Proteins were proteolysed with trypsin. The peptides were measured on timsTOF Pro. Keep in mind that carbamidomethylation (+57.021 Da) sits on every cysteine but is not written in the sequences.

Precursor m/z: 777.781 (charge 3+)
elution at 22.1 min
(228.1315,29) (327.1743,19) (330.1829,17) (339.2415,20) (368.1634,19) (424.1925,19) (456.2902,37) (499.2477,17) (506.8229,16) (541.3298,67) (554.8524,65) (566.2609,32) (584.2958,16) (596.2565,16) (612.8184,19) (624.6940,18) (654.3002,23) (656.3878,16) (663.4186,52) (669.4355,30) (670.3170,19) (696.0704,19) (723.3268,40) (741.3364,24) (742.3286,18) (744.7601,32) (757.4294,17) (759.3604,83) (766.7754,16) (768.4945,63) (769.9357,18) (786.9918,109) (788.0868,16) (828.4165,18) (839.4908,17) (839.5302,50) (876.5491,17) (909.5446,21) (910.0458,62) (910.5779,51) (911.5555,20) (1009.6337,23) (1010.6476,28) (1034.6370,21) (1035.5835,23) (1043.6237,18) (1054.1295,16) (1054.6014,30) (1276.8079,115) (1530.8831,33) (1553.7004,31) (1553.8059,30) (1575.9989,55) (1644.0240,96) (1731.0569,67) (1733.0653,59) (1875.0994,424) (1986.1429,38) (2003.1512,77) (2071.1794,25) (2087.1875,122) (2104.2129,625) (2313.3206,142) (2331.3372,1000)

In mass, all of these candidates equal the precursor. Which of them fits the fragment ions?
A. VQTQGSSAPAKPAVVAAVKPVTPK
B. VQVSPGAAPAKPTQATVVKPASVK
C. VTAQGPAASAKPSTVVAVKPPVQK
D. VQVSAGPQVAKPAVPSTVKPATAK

(A)
Count of matched b and y ions: 17 for A, 2 for B, 1 for C and 2 for D.

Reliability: almost certain, 99%
Assignments: 228.1315 = b2 | 541.3298 = y5 | 554.8524 = y11 2+ | 669.4355 = y6 | 670.3170 = b7-H2O | 742.3286 = b8-NH3 | 744.7601 = y23 3+ | 759.3604 = b8 | 768.4945 = y7 | 786.9918 = y16 2+ | 839.5302 = y8 | 909.5446 = y19 2+ | 910.5779 = y9 | 1009.6337 = y10 | 1035.5835 = b22-H2O 2+ | 1043.6237 = y22-H2O 2+ | 1276.8079 = y13 | 1644.0240 = y17 | 1731.0569 = y18 | 1875.0994 = y20 | 1986.1429 = y21-NH3 | 2003.1512 = y21 | 2071.1794 = b22-NH3 | 2087.1875 = y22-NH3 | 2104.2129 = y22 | 2331.3372 = parent